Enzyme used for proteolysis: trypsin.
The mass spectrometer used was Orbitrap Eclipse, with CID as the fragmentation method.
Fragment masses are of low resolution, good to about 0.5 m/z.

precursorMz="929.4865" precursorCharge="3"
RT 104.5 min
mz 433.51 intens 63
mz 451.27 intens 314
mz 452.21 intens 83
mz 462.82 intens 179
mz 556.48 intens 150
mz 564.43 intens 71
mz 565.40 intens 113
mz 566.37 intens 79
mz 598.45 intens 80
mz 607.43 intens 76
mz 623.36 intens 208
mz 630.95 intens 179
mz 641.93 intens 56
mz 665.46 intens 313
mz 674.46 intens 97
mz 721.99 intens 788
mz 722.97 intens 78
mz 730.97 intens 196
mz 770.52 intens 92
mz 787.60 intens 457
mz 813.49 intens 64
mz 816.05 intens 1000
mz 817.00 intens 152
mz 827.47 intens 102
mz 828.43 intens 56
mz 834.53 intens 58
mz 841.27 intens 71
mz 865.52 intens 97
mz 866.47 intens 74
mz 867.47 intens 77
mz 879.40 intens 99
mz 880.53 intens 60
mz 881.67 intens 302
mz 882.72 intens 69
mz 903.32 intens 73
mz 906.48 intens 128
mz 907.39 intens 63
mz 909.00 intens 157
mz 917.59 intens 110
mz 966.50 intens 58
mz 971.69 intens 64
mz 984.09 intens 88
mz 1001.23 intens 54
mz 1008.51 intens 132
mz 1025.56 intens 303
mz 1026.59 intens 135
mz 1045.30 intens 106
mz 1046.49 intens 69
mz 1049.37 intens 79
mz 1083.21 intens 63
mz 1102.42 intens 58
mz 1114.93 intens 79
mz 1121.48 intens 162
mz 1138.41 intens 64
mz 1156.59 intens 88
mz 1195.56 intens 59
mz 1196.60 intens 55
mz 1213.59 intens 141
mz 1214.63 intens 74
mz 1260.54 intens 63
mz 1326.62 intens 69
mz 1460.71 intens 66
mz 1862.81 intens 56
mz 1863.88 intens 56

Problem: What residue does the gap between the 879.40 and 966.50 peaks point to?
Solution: Spacing 87.10 -> serine (S), residue mass 87.03.

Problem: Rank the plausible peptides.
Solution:
1. [TMTpro]-FINEASYMSILGMTPGFGDK[TMTpro] [99%]

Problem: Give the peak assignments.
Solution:
816.05	b12++
721.99	b10-H2O++
787.60	b11++
451.27	y1
1025.56	y7
881.67	b13++
623.36	y3
730.97	b10++
462.82	y6++
630.95	b8++
1213.59	y9
1026.59	y7 isotope
1008.51	y7-NH3
906.48	y6-H2O
565.40	b2
827.47	y5
879.40	b5
674.46	b9++
770.52	y4
1156.59	y8
607.43	y9++
1214.63	y9 isotope
1326.62	y10
1460.71	b10
971.69	b15-H2O++
907.39	y6-H2O isotope
1260.54	b8
880.53	b5 isotope
1195.56	y9-H2O
966.50	b6
1863.88	b14 isotope
1862.81	b14
828.43	y5 isotope

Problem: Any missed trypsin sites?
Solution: It has none.

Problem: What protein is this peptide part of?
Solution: Glutamate dehydrogenase 1, mitochondrial (GLUD1, P00367), residues 283 to 302.

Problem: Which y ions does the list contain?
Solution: y1, y3, y4, y5, y6, y7, y8, y9 and y10.